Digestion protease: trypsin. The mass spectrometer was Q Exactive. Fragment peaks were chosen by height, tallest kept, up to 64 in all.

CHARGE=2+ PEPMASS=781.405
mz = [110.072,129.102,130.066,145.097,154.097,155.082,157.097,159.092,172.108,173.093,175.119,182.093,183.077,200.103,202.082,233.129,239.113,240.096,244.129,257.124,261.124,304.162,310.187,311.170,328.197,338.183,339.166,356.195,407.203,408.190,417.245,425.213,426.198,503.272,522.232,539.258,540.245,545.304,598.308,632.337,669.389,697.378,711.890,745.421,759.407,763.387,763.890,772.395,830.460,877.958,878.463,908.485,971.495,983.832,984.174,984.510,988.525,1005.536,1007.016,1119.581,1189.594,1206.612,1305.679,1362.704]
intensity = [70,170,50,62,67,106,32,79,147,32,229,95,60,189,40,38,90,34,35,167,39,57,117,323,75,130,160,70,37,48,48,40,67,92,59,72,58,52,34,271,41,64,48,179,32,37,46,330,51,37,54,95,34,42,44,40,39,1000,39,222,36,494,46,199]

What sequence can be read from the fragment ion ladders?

The precursor has m/z 781.405 and charge 2+, which gives a neutral mass of 1560.795 Da.

We read the y series from the C-terminus, starting from water plus a proton (19.018):
y1 175.119: +156.101 = R
y2 304.162: +129.043 = E
y3 417.245: +113.083 = L/I
y4 545.304: +128.059 = Q
y5 632.337: +87.033 = S
y6 745.421: +113.084 = L/I
y7 908.485: +163.064 = Y
y8 1005.536: +97.051 = P
y9 1119.581: +114.045 = N
y10 1206.612: +87.031 = S
y11 1305.679: +99.067 = V
y12 1362.704: +57.025 = G
MH+ - last y ion: 199.10 = perhaps A + Q (order unknown)

b ions read from the N-terminal end; the starting point is a proton (1.007):
b2 200.103: +199.096 = perhaps A + Q (order unknown)
b3 257.124: +57.021 = G
b4 356.195: +99.071 = V

These steps get as far as (199.096 Da)GVSNPYLSQLER, leaving the gaps open. I and L are not distinguished.

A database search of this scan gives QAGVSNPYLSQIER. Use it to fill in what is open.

- QA: calculated 199.096, observed 199.096
The whole peptide comes to 1560.790 Da, against 1560.795 measured.

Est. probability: 0.99
Matched peaks: 1005.536: y8, 1206.612: y10, 772.395: precursor-18^2+, 632.337: y5, 175.119: y1, 1119.581: y9, 1362.704: y12, 200.103: b2, 745.421: y6, 129.102: int. GV-28, 257.124: b3, 339.166: b4-17, 172.108: a2, 338.183: b4-18, 182.093: b2-18, 908.485: y7, 503.272: y8^2+, 239.113: b3-18, 328.197: a4, 539.258: b6-18, 356.195: b4, 426.198: b5-17, 183.077: b2-17, 540.245: b6-17, 304.162: y2, 545.304: y4, 417.245: y3, 1305.679: y11, 202.082: int. SN, 425.213: b5-18, 261.124: int. PY, 233.129: int. PY-28, 1189.594: y10-17, 244.129: int. GVS, 240.096: b3-17, 157.097: int. GV